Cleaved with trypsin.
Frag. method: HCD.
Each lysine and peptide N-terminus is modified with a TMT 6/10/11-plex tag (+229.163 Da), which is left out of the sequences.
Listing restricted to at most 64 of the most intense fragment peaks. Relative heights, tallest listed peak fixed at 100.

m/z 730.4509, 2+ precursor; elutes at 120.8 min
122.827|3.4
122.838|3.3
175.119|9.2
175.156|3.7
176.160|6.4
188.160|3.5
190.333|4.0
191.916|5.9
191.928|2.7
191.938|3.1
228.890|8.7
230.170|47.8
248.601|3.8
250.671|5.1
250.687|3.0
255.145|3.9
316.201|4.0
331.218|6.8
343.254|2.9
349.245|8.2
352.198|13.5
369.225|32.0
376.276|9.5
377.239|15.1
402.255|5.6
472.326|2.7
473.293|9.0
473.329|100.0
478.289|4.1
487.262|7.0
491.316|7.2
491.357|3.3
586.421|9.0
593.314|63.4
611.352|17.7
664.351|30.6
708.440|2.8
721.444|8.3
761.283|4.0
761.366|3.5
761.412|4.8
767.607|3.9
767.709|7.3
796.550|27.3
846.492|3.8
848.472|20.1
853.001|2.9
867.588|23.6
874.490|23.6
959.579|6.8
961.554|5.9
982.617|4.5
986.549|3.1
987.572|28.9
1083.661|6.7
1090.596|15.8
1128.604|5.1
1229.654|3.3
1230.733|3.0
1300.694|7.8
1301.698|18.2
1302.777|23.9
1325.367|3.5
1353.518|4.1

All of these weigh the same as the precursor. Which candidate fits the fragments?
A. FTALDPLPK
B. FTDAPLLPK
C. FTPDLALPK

Answer: B

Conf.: 99%
Peak identities: 230.17: cleaved tag; 349.25: a1; 376.28: y1; 377.24: b1; 473.33: y2; 478.29: b2; 593.31: b3; 664.35: b4; 721.44: p-H2O²⁺; 796.55: y5; 846.49: a6; 867.59: y6; 874.49: b6; 959.58: a7; 982.62: y7; 987.57: b7; 1083.66: y8
Likely interfering peptide: TAALFDIEPPR [z=2] - 175.12: y1; 369.23: y3; 402.26: b2; 473.29: b3; 611.35: y5; 848.47: b6; 961.55: b7; 1090.60: b8; 1128.60: y10